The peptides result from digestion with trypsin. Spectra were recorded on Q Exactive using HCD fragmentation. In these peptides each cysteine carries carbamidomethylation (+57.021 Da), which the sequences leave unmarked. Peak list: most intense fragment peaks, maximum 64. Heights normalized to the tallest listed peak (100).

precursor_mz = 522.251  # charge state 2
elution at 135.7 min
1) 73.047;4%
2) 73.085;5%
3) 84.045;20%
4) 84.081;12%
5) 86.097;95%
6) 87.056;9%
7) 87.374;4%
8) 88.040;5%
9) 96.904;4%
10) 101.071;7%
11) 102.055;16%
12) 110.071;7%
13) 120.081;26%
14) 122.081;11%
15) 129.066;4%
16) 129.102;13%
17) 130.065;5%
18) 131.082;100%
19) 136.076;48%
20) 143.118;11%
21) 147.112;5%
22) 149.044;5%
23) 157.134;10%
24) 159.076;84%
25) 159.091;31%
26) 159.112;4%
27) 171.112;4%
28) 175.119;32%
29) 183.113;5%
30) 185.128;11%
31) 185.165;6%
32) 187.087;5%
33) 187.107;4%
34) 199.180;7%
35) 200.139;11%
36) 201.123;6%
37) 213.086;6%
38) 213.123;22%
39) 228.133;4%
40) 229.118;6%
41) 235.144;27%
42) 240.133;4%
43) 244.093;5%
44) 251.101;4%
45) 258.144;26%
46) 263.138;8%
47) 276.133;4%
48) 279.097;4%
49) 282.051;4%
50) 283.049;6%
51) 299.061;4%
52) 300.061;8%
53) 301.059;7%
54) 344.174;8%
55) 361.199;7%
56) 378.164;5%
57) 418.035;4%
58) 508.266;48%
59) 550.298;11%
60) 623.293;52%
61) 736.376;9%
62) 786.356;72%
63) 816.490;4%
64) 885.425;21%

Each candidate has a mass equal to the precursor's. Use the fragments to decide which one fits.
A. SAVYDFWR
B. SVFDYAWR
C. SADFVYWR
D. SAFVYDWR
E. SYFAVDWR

SAVYDFWR, listed as A.

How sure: confident
Matched peaks: 175.119 y1 | 361.199 y2 | 508.266 y3 | 623.293 y4 | 786.356 y5 | 885.425 y6 | 159.076 b2 | 258.144 b3 | 344.174 y2-NH3 | 240.133 b3-H2O | 131.082 a2 | 143.118 int. AV-CO | 171.112 int. AV | 235.144 int. VY-CO | 251.101 int. YD-CO | 263.138 int. VY | 279.097 int. YD | 378.164 int. VYD | 88.040 imm D | 120.081 imm F | 136.076 imm Y | 159.091 imm W